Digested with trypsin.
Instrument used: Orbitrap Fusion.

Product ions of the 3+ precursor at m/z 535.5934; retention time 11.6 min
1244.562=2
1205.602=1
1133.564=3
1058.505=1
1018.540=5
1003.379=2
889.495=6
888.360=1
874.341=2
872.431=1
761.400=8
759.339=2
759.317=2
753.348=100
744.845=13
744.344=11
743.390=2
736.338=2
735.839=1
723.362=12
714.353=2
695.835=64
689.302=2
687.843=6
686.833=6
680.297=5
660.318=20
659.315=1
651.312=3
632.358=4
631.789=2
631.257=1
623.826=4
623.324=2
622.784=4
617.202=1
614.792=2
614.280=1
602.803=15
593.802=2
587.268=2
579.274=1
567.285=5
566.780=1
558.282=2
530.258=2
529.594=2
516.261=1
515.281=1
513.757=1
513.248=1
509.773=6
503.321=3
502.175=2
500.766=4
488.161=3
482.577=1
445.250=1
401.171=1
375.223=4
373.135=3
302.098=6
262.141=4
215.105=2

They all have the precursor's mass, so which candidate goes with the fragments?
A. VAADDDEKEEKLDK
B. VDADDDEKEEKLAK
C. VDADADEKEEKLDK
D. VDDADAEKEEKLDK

It is C, VDADADEKEEKLDK. Count of matched b and y ions: 12 for A, 7 for B, 16 for C and 14 for D.

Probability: 0.99
Interpreted peaks:
ion	m/z
y2	262.141
y3	375.223
y4	503.321
y5	632.358
y6	761.400
y7	889.495
y7++	445.250
y8	1018.540
y8++	509.773
y9	1133.564
y9++	567.285
y10++	602.803
y11++	660.318
y12++	695.835
y13++	753.348
b2	215.105
y6-H2O	743.390
y8-H2O++	500.766
y9-H2O++	558.282
y10-H2O++	593.802
y11-H2O++	651.312
y12-H2O++	686.833
y13-H2O++	744.344
precursor-H2O+++	529.594
internal DAD	302.098
internal DADA	373.135
internal KEEK	515.281
y13-H2O++ isotope	744.845